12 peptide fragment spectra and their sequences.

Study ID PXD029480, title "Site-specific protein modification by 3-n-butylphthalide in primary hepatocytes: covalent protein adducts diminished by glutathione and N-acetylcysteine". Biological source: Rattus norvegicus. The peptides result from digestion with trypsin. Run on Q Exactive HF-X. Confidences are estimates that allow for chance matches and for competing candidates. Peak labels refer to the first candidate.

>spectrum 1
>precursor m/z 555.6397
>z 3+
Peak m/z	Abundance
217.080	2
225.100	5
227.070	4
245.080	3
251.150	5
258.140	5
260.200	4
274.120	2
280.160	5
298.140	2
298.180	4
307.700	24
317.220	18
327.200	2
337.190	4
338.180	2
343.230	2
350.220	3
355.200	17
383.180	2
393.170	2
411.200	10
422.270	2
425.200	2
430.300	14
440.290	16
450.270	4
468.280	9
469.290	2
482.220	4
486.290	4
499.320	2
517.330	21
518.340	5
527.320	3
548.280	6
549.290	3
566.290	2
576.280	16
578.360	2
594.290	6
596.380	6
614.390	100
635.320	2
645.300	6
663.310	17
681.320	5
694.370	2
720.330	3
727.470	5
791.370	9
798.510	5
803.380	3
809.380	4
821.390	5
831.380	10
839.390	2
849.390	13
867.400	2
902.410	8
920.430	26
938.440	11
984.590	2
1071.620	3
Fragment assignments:
- y2 +LK, 260.200
- y3 +G, 317.220
- y4 +L, 430.300
- y5 +S, 517.330
- y6 +P, 614.390
- y6 2+, 307.700
- y7 +I, 727.470
- y8 +A, 798.510
- y9 +W, 984.590
- y10 +S, 1071.620
- b2 +ED, 245.080
- b5 +VLH, 594.290
- b6 +S, 681.320
- b7 +W, 867.400
- b8 +A, 938.440
- y5-H2O, 499.320
- y6-H2O, 596.380
- b2-H2O, 227.070
- b5-H2O, 576.280
- b6-H2O, 663.310
- b7-H2O, 849.390
- b7-H2O 2+, 425.200
- b8-H2O, 920.430
- a2, 217.080
- internal-HS, 225.100
- internal-LH, 251.150
- internal-SW, 274.120
- internal-VLH, 350.220
- internal-PSLG, 355.200
- internal-PSLGL, 468.280
What it could be:
* EDVLHSWAIPSLGLK (confidence 99%)

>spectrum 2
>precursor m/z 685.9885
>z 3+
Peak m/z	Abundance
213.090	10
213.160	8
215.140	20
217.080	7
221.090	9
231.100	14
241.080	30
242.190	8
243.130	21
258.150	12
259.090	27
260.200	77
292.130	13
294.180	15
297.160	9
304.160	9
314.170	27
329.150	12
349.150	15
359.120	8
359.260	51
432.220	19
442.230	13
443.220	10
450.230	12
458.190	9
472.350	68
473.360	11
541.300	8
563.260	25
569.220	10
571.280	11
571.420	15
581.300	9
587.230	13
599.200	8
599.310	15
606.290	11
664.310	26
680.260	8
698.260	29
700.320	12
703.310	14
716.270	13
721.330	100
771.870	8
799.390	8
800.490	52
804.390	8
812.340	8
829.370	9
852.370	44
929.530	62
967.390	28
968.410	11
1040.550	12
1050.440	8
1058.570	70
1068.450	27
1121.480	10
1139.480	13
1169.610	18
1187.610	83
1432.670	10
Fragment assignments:
- y2 +ER, 304.160
- y3 +Q, 432.220
- y4 +M, 563.260
- y5 +T, 664.310
- y6 +G, 721.330
- y7 +M, 852.370
- y8 +D, 967.390
- y9 +T, 1068.450
- y10 +A, 1139.480
- b6, 606.290
- b8 +PT, 804.390
- y6-H2O, 703.310
- y9-H2O, 1050.440
- y10-H2O, 1121.480
- y13-H2O, 1432.670
- b4-H2O, 297.160
- internal-GYQ, 349.150
What it could be:
* SAVGYQPTLATDMGTMQER (confidence 99%)

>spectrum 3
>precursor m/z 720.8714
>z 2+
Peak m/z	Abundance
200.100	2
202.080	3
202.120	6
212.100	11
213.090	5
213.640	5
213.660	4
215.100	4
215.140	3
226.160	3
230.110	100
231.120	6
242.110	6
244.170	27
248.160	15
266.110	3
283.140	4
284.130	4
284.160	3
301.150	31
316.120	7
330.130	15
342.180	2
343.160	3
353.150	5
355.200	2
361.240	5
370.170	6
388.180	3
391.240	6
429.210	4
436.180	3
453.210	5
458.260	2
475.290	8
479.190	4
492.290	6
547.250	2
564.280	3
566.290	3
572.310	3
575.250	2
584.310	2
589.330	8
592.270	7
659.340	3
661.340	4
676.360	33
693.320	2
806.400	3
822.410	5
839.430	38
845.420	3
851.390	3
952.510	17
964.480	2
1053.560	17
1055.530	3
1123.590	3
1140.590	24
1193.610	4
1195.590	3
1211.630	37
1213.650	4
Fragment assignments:
- y2 +TK, 248.160
- y3 +I, 361.240
- y4 +N, 475.290
- y5 +N, 589.330
- y6 +S, 676.360
- y7 +Y, 839.430
- y8 +L, 952.510
- y9 +T, 1053.560
- y10 +S, 1140.590
- y11 +A, 1211.630
- b2 +TQ, 230.110
- b3 +A, 301.150
- b4 +S, 388.180
- y4-NH3, 458.260
- y5-NH3, 572.310
- y6-NH3, 659.340
- y7-NH3, 822.410
- y11-H2O, 1193.610
- y12-H2O 2+, 661.340
- b2-H2O, 212.100
- b2-NH3, 213.090
- b3-H2O, 283.140
- b4-H2O, 370.170
- b6-H2O, 584.310
- a2, 202.120
- internal-SN, 202.080
- internal-TL, 215.140
- internal-NNI, 342.180
- internal-SNNI, 429.210
- internal-YSNN, 479.190
What it could be:
* TQASTLYSNNITK (confidence 99%)

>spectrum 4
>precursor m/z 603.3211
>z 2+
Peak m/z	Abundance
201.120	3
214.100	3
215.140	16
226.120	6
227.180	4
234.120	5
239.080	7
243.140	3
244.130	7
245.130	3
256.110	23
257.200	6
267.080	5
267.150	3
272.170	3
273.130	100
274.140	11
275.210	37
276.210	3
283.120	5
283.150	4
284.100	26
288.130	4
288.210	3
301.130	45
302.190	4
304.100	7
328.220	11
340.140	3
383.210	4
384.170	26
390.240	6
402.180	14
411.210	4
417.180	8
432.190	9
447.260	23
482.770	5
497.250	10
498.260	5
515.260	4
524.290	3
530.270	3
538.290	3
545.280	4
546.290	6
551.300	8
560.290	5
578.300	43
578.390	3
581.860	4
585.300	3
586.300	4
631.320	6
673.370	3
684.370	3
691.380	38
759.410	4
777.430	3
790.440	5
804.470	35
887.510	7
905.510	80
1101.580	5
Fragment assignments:
- y2 +KK, 275.210
- y3 +D, 390.240
- y4 +G, 447.260
- y5 +M, 578.300
- y6 +I, 691.380
- y7 +L, 804.470
- y8 +T, 905.510
- y9 2+ +W, 546.290
- b2 +NW, 301.130
- b3 +T, 402.180
- b4 +L, 515.260
- b9 2+, 530.270
- y2-H2O, 257.200
- y5-H2O, 560.290
- y6-H2O, 673.370
- y8-H2O, 887.510
- b2-H2O, 283.120
- b2-NH3, 284.100
- b3-H2O, 384.170
- b4-H2O, 497.250
- a2, 273.130
- internal-TL, 215.140
- internal-DK, 244.130
- internal-MGD, 304.100
- internal-IMGD, 417.180
- internal-MGDK, 432.190
What it could be:
* NWTLIMGDKK (confidence 99%)

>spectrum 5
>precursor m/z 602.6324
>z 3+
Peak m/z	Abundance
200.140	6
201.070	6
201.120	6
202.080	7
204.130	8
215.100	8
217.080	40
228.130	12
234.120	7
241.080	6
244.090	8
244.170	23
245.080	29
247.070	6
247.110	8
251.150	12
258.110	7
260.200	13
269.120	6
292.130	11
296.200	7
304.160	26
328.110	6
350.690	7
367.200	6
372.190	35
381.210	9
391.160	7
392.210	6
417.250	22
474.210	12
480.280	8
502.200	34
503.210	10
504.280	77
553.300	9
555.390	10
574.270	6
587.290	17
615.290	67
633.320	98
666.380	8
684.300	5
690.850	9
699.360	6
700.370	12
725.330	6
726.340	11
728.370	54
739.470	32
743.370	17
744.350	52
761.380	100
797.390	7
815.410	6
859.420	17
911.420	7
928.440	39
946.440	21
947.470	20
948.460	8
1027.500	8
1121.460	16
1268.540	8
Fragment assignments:
- y2 +ER, 304.160
- y3 +L, 417.250
- y4 +S, 504.280
- y5 +E, 633.320
- y6 +Q, 761.380
- y8 +SV, 947.470
- b2 +SN, 202.080
- b4 +YH, 502.200
- b5 +L, 615.290
- b6 +L, 728.370
- b7 +M, 859.420
- b8 +S, 946.440
- b10 2+ +VQ, 587.290
- y6-H2O, 743.370
- y6-NH3, 744.350
- y6-H2O 2+, 372.190
- b8-H2O, 928.440
- b9-H2O, 1027.500
- a4, 474.210
- internal-ES, 217.080
- internal-HL, 251.150
- internal-QE, 258.110
What it could be:
* SNYHLLMSVQESLER (confidence 99%)

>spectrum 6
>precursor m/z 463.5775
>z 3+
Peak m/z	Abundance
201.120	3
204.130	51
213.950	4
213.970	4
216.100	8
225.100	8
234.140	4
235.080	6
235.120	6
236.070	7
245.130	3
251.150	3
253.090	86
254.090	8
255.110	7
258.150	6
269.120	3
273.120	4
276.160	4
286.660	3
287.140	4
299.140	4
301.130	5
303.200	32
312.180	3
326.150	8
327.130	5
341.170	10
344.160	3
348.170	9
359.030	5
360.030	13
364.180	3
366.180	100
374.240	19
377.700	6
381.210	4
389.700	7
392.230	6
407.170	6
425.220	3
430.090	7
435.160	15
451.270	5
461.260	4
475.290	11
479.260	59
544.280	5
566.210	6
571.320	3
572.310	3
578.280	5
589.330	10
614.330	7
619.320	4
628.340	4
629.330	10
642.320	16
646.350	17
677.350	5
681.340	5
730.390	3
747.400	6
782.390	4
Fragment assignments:
- y3 +VGK, 303.200
- y4 +A, 374.240
- y5 +T, 475.290
- y6 +N, 589.330
- y7 +G, 646.350
- y8 +T, 747.400
- b2 +DH, 253.090
- b3 +I, 366.180
- b4 +L, 479.260
- b5 +Y, 642.320
- y6-H2O, 571.320
- y6-NH3, 572.310
- y6-NH3 2+, 286.660
- y7-H2O, 628.340
- y7-NH3, 629.330
- b2-H2O, 235.080
- b3-H2O, 348.170
- b7-H2O, 782.390
- a2, 225.100
- a5, 614.330
- internal-HI, 251.150
- internal-TGN-H2O, 255.110
- internal-TGN, 273.120
What it could be:
* DHILYTGNTAVGK (confidence 99%)

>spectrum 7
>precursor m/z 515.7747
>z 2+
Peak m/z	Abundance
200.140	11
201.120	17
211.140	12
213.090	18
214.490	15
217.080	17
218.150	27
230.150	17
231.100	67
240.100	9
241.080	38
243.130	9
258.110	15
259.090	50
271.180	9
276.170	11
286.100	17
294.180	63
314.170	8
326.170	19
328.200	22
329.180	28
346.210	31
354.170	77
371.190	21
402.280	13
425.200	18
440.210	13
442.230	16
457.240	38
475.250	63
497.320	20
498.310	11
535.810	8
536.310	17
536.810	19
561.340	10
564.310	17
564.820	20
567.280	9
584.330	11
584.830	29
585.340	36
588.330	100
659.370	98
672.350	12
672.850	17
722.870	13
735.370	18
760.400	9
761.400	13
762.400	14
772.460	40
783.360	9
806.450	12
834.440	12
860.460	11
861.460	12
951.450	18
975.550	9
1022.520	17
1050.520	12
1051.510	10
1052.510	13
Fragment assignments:
- y2 +AK, 218.150
- y3 +Q, 346.210
- y4 +E, 475.250
- y5 +L, 588.330
- y6 +A, 659.370
- y7 +L, 772.460
- b2 +EE, 259.090
- y2-H2O, 200.140
- y2-NH3, 201.120
- y3-H2O, 328.200
- y3-NH3, 329.180
- y4-H2O, 457.240
- b2-H2O, 241.080
- b3-H2O, 354.170
- b4-H2O, 425.200
- a2, 231.100
- internal-EQ, 258.110
- internal-ELA, 314.170
- internal-LEQ, 371.190
- internal-ALEQ, 442.230
What it could be:
* EELALEQAK (confidence 99%)

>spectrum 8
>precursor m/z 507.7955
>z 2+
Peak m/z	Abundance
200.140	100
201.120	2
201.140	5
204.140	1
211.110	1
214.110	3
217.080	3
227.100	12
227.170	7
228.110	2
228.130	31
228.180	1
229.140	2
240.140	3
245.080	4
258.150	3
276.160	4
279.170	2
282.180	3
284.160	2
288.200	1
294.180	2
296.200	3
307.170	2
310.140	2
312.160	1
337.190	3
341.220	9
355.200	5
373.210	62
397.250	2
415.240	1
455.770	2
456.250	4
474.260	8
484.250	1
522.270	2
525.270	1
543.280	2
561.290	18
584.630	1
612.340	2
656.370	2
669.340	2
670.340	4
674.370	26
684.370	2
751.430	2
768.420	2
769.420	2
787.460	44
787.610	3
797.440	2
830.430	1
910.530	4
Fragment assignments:
- y2 +EK, 276.160
- y3 +P, 373.210
- y4 +T, 474.260
- y5 +S, 561.290
- y6 +I, 674.370
- y7 +I, 787.460
- b3 +NII, 341.220
- y2-H2O, 258.150
- y3-H2O, 355.200
- y4-H2O, 456.250
- y5-H2O, 543.280
- y6-H2O, 656.370
- b2-NH3, 211.110
- a2, 200.140
What it could be:
* NIIISTPEK (confidence 99%)

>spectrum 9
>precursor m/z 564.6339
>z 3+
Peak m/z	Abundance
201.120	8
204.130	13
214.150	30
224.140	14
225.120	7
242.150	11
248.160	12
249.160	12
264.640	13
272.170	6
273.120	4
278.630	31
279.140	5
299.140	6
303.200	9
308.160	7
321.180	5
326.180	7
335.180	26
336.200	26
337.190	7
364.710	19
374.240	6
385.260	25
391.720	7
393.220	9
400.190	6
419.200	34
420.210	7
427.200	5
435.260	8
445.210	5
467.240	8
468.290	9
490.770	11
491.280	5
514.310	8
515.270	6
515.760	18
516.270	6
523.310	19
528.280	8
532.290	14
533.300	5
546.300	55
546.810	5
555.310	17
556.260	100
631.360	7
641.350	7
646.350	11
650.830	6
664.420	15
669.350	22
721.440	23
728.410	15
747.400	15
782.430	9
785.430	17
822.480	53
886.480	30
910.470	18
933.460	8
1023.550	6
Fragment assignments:
- y3 +VGK, 303.200
- y4 +A, 374.240
- y7 +GNT, 646.350
- y8 +T, 747.400
- y9 +Y, 910.470
- y10 +L, 1023.550
- b3 +RFD, 419.200
- b4 +H, 556.260
- b4 2+, 278.630
- b5 +I, 669.350
- b5 2+, 335.180
- b6 +L, 782.430
- b6 2+, 391.720
- b8-NH3 2+, 515.270
- b11-H2O 2+, 650.830
- a5, 641.350
- internal-TGN, 273.120
What it could be:
* RFDHILYTGNTAVGK (confidence 99%)

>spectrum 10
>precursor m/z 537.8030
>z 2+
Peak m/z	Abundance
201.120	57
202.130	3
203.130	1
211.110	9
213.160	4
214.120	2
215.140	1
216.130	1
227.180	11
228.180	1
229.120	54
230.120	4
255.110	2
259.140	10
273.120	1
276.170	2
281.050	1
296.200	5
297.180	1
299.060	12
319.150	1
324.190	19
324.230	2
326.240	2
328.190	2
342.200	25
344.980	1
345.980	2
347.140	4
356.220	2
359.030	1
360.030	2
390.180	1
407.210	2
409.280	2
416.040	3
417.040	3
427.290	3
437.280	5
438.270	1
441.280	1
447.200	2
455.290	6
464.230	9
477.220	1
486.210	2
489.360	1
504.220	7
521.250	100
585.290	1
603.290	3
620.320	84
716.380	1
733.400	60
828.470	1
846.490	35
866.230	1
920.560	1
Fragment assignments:
- y2 +TR, 276.170
- y3 +M, 407.210
- y4 +G, 464.230
- y5 +G, 521.250
- y6 +V, 620.320
- y7 +L, 733.400
- y8 +I, 846.490
- b2 +EV, 229.120
- b3 +I, 342.200
- b4 +L, 455.290
- y2-NH3, 259.140
- y3-NH3, 390.180
- y4-NH3, 447.200
- y5-NH3, 504.220
- y6-NH3, 603.290
- y7-NH3, 716.380
- y8-H2O, 828.470
- b2-H2O, 211.110
- b3-H2O, 324.190
- b4-H2O, 437.280
- a2, 201.120
- a4, 427.290
- internal-VI, 213.160
- internal-VGG, 214.120
- internal-GGMT, 347.140
What it could be:
* EVILVGGMTR (confidence 99%)

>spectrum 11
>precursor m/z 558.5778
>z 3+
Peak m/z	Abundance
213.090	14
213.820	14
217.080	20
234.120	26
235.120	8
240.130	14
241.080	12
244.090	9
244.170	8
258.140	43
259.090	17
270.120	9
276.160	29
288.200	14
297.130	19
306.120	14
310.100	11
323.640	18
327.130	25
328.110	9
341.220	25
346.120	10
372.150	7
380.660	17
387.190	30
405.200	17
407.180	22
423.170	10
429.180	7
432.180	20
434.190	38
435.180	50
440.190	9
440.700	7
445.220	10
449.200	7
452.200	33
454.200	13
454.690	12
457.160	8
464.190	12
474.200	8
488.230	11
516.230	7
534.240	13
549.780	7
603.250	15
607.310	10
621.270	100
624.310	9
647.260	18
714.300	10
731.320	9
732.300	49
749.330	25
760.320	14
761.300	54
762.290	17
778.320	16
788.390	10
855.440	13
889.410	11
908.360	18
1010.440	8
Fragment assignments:
- y2 +EK, 276.160
- y3 +E, 405.200
- y4 +E, 534.240
- y5 +S, 621.270
- y6 +Q, 749.330
- y8 +NF, 1010.440
- b3 +QWH, 452.200
- b6 +PDN, 778.320
- y2-H2O, 258.140
- y3-H2O, 387.190
- y4-H2O, 516.230
- y5-H2O, 603.250
- y6-H2O, 731.320
- y6-NH3, 732.300
- y7-NH3 2+, 440.190
- b2-H2O, 297.130
- b3-H2O, 434.190
- b3-NH3, 435.180
- b5-NH3, 647.260
- b5-H2O 2+, 323.640
- b6-H2O, 760.320
- b6-NH3, 761.300
- b6-H2O 2+, 380.660
- b7-NH3, 908.360
- b7-H2O 2+, 454.200
- b7-NH3 2+, 454.690
- internal-SE, 217.080
- internal-HP, 235.120
- internal-EE-H2O, 241.080
- internal-EE, 259.090
- internal-PDN, 327.130
- internal-HPDN, 464.190
- internal-PDNF, 474.200
What it could be:
* QWHPDNFQSEEEK (confidence 99%)

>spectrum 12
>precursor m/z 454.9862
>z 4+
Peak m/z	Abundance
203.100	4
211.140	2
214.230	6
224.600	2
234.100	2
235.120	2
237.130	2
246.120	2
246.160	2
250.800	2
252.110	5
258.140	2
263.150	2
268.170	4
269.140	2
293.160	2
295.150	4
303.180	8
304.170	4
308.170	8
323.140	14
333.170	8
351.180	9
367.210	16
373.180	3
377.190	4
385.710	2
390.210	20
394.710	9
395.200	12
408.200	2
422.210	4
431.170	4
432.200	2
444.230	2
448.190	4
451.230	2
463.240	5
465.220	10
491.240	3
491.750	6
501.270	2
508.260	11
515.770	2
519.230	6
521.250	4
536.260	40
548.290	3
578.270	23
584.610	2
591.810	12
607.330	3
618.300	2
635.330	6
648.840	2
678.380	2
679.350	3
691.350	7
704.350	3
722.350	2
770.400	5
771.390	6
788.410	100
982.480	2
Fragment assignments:
- y2 +AR, 246.160
- y3 +G, 303.180
- y4 +S, 390.210
- y5 +M, 521.250
- y6 +G, 578.270
- y7 +I, 691.350
- y8 +P, 788.410
- y8 2+, 394.710
- y9 2+ +H, 463.240
- y10 +G, 982.480
- y10 2+, 491.750
- y11 2+ +L, 548.290
- y12 2+ +S, 591.810
- b3 +NVH, 351.180
- b4 +G, 408.200
- b5 +G, 465.220
- b6 +A, 536.260
- b7 +V, 635.330
- b8 +S, 722.350
- b14 2+, 648.840
- y4-NH3, 373.180
- y8-H2O, 770.400
- y8-NH3, 771.390
- y8-H2O 2+, 385.710
- b3-H2O, 333.170
- b5-NH3, 448.190
- b5-NH3 2+, 224.600
- b6-NH3, 519.230
- b7-NH3, 618.300
- b8-H2O, 704.350
- a6, 508.260
- a7, 607.330
- internal-HP, 235.120
- internal-HGG, 252.110
- internal-LGH, 308.170
What it could be:
* NVHGGAVSLGHPIGMSGAR (confidence 99%)